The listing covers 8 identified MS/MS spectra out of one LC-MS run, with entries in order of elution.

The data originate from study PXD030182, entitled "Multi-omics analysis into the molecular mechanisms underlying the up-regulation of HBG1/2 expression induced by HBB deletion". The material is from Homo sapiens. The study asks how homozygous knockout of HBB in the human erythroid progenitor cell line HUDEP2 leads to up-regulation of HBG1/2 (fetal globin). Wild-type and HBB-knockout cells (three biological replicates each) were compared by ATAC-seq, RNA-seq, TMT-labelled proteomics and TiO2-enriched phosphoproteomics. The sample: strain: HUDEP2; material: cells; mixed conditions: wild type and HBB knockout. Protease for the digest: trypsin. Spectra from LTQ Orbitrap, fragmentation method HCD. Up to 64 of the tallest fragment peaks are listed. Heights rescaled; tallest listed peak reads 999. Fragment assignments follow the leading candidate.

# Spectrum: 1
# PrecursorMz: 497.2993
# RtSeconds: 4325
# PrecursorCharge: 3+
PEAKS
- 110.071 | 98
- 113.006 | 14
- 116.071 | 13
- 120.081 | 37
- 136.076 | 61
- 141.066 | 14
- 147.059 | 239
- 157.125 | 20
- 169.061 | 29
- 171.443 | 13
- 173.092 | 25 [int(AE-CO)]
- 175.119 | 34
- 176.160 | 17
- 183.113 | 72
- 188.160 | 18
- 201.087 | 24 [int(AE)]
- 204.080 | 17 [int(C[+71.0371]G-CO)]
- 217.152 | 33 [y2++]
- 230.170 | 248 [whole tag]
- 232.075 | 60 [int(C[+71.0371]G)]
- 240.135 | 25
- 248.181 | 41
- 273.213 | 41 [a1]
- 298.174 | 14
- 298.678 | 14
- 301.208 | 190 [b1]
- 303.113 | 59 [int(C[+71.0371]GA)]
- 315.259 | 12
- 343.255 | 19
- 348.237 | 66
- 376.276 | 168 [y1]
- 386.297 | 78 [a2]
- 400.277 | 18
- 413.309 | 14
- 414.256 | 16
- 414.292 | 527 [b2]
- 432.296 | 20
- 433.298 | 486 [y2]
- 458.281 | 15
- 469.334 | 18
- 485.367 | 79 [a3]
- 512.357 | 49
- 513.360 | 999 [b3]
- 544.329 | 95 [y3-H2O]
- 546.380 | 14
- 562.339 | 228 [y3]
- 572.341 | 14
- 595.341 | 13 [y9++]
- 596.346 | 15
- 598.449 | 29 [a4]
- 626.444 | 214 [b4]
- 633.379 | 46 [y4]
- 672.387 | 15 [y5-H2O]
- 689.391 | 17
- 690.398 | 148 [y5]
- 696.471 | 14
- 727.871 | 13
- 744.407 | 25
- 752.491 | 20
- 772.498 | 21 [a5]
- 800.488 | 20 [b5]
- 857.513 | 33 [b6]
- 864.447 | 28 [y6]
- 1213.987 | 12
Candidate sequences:
1. [+229.1629]-AIVIC[+71.0371]GAEGK[+229.1629] | 0.90
Protein's organism: Homo sapiens

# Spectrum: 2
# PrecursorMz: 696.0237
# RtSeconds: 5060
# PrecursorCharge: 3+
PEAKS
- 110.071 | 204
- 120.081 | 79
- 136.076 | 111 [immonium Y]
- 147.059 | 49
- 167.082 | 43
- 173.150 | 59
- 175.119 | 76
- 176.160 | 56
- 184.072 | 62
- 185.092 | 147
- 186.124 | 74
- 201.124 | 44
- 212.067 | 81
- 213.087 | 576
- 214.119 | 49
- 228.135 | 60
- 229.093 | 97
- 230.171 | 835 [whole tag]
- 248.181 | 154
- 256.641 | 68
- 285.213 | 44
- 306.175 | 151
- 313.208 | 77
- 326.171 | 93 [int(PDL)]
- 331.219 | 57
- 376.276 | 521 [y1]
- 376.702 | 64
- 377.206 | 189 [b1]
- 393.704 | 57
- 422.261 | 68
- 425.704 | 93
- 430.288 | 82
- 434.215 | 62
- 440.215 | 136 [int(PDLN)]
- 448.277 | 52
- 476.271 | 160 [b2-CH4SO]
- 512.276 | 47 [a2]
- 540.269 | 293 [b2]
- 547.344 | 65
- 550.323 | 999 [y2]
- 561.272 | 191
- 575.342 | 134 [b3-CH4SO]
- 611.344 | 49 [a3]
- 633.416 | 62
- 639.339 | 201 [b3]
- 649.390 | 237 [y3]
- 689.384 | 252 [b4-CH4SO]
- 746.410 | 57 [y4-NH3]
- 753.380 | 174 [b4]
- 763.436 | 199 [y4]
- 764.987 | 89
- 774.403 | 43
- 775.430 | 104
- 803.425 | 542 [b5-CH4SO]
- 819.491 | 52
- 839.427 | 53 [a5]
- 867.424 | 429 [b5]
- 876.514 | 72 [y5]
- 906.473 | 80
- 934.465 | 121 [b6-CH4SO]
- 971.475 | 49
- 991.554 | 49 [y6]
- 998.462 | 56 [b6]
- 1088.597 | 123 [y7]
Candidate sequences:
1. [+229.1629]-M[+15.9949]YVNNMPDLNVC[+71.0371]K[+229.1629] | 0.90
Protein's organism: Homo sapiens

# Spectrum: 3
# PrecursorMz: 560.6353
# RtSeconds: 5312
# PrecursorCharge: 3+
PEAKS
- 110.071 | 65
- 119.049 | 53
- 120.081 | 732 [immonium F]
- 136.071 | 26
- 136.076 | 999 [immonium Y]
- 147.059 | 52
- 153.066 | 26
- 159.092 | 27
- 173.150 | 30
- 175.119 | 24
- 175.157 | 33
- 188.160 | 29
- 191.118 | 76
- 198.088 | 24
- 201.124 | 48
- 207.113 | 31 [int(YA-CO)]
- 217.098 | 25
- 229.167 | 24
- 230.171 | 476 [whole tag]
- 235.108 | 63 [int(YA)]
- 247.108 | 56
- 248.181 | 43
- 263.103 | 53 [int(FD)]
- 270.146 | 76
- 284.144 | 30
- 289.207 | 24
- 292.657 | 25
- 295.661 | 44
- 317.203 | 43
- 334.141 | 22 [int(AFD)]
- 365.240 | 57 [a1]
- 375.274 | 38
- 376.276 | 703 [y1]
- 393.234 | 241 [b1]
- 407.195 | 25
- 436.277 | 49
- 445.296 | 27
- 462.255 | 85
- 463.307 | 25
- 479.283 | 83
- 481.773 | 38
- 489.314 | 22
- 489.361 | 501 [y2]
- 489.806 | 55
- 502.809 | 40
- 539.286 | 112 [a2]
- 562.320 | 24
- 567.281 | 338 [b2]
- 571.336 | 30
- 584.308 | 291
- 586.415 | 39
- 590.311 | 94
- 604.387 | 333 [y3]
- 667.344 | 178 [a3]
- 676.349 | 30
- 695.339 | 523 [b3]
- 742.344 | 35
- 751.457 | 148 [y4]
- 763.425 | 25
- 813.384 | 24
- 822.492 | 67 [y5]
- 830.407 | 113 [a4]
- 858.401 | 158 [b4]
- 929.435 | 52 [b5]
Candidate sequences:
1. [+229.1629]-YC[+71.0371]QYAFDLK[+229.1629] | 0.90
Protein's organism: Homo sapiens

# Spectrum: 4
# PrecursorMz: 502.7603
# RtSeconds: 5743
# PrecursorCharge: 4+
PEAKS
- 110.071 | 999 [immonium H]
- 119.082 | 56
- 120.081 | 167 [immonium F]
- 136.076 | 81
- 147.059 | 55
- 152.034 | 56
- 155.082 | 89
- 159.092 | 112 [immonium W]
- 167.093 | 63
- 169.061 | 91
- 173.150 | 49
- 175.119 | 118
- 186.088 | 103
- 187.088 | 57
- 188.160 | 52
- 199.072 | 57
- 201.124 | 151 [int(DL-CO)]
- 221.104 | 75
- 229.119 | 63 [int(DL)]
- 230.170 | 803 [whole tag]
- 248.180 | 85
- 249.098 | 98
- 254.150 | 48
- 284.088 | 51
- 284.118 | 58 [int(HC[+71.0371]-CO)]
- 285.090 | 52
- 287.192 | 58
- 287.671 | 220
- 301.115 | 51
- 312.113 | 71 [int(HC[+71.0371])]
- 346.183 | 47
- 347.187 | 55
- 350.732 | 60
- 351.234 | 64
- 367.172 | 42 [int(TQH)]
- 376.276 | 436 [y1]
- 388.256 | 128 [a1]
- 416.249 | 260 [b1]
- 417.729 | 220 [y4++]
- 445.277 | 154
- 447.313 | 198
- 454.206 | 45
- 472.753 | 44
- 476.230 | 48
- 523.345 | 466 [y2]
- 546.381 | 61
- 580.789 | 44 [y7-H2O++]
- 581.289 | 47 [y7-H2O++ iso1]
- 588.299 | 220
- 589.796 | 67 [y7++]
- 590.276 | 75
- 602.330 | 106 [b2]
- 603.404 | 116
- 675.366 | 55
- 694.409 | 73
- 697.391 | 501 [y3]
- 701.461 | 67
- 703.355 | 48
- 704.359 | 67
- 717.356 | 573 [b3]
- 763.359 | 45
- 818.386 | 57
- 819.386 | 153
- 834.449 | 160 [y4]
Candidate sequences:
1. [+229.1629]-WWDLDTQHC[+71.0371]FK[+229.1629] | 0.90
Protein's organism: Homo sapiens

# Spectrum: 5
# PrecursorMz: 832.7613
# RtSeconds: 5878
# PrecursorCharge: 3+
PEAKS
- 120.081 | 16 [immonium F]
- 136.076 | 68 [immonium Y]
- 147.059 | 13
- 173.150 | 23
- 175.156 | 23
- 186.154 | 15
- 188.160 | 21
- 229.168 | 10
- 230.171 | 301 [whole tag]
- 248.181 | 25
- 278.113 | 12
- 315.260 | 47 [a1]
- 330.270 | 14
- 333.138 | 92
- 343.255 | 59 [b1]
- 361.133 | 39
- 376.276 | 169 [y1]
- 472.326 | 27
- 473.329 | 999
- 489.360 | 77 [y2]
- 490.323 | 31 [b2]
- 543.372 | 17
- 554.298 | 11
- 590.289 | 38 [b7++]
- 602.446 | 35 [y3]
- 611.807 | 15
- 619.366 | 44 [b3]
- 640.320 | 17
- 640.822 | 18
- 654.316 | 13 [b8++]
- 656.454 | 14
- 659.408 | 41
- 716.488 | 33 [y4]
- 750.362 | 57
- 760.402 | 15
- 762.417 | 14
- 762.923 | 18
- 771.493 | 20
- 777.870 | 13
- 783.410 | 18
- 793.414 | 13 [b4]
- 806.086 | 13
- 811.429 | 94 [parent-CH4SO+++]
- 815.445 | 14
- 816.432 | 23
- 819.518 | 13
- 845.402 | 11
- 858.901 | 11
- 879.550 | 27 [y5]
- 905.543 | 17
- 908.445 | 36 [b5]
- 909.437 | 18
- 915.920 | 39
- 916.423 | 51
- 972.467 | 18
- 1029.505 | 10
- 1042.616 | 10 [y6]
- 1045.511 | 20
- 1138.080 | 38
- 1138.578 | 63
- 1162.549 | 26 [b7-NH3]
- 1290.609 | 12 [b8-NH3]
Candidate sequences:
1. [+229.1629]-LFEC[+71.0371]DRDQM[+15.9949]YYNLLK[+229.1629] | 0.90
Protein's organism: Homo sapiens

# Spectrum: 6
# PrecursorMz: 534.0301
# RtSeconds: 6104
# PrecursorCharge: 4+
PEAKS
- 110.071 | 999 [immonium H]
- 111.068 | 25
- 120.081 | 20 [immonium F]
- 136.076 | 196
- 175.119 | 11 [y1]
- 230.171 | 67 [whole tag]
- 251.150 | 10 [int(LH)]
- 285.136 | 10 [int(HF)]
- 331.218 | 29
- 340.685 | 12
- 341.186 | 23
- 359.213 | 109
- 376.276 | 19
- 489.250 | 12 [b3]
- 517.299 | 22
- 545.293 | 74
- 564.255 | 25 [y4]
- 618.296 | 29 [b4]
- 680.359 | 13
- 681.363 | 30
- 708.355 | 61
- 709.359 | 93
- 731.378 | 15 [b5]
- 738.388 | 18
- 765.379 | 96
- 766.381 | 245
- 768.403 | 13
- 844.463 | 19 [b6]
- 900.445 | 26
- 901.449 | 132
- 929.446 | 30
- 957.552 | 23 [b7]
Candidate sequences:
1. [+229.1629]-DGSELILHFVTQC[+71.0371]NTR | 0.90
Protein's organism: Homo sapiens

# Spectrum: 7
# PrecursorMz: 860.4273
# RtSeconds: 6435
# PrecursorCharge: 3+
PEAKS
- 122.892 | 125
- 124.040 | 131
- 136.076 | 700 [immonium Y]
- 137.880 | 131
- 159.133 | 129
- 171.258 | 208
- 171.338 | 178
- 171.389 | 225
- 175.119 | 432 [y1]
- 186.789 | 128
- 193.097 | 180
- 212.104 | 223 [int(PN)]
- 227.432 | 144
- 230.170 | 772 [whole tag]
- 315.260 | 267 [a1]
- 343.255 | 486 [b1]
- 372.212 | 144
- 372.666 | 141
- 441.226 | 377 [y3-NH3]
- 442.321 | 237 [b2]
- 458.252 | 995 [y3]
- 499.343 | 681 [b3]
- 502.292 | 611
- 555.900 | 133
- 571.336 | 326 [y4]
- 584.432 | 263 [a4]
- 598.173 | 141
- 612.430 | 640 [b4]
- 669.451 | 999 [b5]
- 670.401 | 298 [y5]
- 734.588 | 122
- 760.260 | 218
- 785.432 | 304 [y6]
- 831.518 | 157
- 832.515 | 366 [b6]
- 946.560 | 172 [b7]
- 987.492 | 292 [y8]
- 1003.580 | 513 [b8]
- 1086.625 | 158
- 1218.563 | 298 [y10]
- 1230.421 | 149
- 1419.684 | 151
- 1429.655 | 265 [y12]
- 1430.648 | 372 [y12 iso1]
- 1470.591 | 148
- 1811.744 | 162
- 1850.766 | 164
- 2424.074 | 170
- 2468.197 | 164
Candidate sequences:
1. [+229.1629]-IVGIGYNGM[+15.9949]PNGC[+71.0371]SDDVLPWR | 0.90
Protein's organism: Homo sapiens

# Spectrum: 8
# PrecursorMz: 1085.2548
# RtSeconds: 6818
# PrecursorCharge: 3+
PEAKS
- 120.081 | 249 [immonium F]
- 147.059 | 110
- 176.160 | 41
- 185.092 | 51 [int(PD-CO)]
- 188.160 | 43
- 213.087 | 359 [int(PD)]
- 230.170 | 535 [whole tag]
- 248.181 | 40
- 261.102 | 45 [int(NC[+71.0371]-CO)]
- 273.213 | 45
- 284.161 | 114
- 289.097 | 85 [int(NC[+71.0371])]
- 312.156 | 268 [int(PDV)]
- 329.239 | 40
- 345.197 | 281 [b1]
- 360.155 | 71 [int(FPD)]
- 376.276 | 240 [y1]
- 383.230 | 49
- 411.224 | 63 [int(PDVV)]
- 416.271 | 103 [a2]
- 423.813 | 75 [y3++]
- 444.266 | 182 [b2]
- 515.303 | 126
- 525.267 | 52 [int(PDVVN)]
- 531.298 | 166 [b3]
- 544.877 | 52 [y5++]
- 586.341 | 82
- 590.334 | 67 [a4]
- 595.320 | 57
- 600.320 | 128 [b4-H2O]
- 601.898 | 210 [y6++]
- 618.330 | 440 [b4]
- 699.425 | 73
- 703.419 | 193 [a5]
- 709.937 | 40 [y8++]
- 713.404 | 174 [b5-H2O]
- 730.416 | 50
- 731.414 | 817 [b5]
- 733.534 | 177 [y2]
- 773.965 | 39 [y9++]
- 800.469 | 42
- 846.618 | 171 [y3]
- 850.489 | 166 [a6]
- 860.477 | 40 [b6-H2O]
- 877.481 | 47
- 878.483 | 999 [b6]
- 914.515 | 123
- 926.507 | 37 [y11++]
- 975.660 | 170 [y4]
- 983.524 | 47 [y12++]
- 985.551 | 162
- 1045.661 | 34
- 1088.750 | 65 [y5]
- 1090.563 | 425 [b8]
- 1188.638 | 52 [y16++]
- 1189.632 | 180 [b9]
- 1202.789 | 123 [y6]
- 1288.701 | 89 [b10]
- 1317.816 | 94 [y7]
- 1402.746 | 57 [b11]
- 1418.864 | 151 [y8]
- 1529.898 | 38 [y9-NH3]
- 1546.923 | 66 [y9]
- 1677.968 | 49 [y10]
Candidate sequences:
1. [+229.1629]-DVSSLFPDVVNC[+71.0371]MQTDNLELK[+229.1629]K[+229.1629] | 0.90
Protein's organism: Homo sapiens